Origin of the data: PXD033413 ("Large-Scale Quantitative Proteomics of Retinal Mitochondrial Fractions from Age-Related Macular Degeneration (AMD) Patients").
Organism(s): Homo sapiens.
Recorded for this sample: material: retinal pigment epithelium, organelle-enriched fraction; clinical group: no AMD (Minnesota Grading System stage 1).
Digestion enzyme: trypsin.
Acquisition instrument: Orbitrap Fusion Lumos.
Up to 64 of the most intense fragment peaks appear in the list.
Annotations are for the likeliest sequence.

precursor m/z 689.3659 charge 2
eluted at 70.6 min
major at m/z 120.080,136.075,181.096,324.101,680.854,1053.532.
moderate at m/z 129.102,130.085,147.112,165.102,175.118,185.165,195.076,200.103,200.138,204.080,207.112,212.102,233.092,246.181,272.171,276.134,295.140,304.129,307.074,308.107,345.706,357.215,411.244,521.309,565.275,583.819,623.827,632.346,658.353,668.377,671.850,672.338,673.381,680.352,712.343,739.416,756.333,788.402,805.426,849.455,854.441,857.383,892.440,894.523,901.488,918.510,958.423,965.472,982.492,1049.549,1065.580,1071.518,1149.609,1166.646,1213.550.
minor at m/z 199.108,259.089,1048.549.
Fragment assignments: 120.080 -> imm. F | 136.075 -> imm. Y | 175.118 -> y1 | 181.096 -> internal PT-H2O | 195.076 -> b2-NH3 | 199.108 -> internal PT | 212.102 -> b2 | 272.171 -> y2 | 295.140 -> b3-H2O | 345.706 -> y5++ | 411.244 -> y3-NH3 | 583.819 -> y9++ | 623.827 -> y10-NH3++ | 632.346 -> y10++ | 673.381 -> y5-NH3 | 680.352 -> precursor-H2O++ | 680.854 -> precursor-NH3++ | 788.402 -> y6-NH3 | 805.426 -> y6 | 901.488 -> y7-NH3 | 918.510 -> y7 | 1048.549 -> y8-NH3 | 1049.549 -> y8-NH3 13C | 1065.580 -> y8 | 1149.609 -> y9-NH3
Possible identities:
1. NPTFLDYVRPR - 0.99
Modifications: none
Formula: C63H96N18O17
Matched intensity: 50%
Bond coverage: 8 of 10
Protein's organism: Homo sapiens
Precursor neutral mass: 1376.717 Da
Stretches of unproven order: Y7-R9